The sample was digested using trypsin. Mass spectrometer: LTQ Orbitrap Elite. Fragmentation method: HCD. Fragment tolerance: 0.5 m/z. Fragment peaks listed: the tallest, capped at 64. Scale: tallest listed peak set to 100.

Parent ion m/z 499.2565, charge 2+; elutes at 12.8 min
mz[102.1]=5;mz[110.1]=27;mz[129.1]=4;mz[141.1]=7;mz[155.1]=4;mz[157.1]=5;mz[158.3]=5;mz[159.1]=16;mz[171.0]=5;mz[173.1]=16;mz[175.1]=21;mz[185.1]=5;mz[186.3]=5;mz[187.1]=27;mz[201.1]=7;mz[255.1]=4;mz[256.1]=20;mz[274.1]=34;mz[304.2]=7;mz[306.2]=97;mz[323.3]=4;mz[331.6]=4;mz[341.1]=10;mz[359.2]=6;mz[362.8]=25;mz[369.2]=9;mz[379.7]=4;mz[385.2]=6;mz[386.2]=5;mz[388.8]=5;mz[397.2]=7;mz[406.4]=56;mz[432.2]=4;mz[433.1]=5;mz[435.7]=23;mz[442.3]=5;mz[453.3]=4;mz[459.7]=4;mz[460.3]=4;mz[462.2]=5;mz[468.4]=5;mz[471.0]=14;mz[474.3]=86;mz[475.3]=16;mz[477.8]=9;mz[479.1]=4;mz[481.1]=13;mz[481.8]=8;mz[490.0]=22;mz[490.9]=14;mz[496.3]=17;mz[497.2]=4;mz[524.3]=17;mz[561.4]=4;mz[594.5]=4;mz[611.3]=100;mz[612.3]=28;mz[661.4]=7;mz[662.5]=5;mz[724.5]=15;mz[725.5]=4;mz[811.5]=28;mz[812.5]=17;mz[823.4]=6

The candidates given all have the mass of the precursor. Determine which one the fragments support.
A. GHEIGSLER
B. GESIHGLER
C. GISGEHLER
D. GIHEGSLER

It is B, GESIHGLER. Looking at matched b and y ions, we get 5 for A, 14 for B, 5 for C and 6 for D.

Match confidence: high
Assignments:
175.1 y1
304.2 y2
474.3 y4
611.3 y5
306.2 y5(2+)
724.5 y6
362.8 y6(2+)
811.5 y7
406.4 y7(2+)
471.0 y8(2+)
187.1 b2
274.1 b3
524.3 b5
823.4 b8
157.1 y1-H2O
256.1 b3-H2O
369.2 b4-H2O
159.1 a2
359.2 a4
496.3 a5
110.1 immonium H
475.3 y4 M+1
612.3 y5 M+1
725.5 y6 M+1
812.5 y7 M+1